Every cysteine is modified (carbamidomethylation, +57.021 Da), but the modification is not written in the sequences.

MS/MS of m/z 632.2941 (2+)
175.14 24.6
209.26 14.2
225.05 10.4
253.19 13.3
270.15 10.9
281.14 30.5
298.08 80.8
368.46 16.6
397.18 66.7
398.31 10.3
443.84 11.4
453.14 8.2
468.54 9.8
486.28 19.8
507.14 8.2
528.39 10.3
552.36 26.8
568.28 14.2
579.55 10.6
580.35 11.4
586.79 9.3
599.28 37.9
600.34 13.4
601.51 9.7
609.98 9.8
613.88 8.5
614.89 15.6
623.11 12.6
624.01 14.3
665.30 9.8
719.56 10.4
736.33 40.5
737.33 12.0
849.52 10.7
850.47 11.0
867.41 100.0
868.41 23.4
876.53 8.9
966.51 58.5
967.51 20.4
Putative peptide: CHVMHLSSHR
Posterior probability: 0.99
Calculated monoisotopic mass: 1262.5761 Da
Precursor mass error: -1.9 ppm
Bond coverage: 7 of 9
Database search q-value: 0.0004
Protein match: tRNA (34-2'-O)-methyltransferase regulator WDR6 (WDR6, Q9NNW5)
Protein positions: 830-839
Species: Homo sapiens
Stretches of unproven order: S7-H9
Ions assigned:
175.14 24.6 "y1"
209.26 14.2 "unassigned"
225.05 10.4 "unassigned"
253.19 13.3 "unassigned"
270.15 10.9 "a2"
281.14 30.5 "unassigned"
298.08 80.8 "b2"
368.46 16.6 "unassigned"
397.18 66.7 "b3"
398.31 10.3 "b3 isotope"
443.84 11.4 "unassigned"
453.14 8.2 "unassigned"
468.54 9.8 "unassigned"
486.28 19.8 "y4"
507.14 8.2 "unassigned"
528.39 10.3 "unassigned"
552.36 26.8 "y9^2+"
568.28 14.2 "unassigned"
579.55 10.6 "unassigned"
580.35 11.4 "unassigned"
586.79 9.3 "unassigned"
599.28 37.9 "y5"
600.34 13.4 "y5 isotope"
601.51 9.7 "unassigned"
609.98 9.8 "unassigned"
613.88 8.5 "unassigned"
614.89 15.6 "unassigned"
623.11 12.6 "unassigned"
624.01 14.3 "unassigned"
665.30 9.8 "b5"
719.56 10.4 "unassigned"
736.33 40.5 "y6"
737.33 12.0 "y6 isotope"
849.52 10.7 "unassigned"
850.47 11.0 "unassigned"
867.41 100.0 "y7"
868.41 23.4 "y7 isotope"
876.53 8.9 "unassigned"
966.51 58.5 "y8"
967.51 20.4 "y8 isotope"

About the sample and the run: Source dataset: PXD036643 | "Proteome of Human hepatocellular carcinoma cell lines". Sample organism: Homo sapiens. Sample details: run type: fraction series; strain: HCCLM3; material: cultured cells; health: hepatocellular carcinoma; medium: DMEM with 10% fetal bovine serum; extract: whole-cell lysate tryptic peptides, high-pH reversed-phase fractionated; fraction: 4. The protease used was trypsin. Spectra from Q Exactive HF, fragmentation method HCD. Fragment m/z values are accurate only to about 0.5.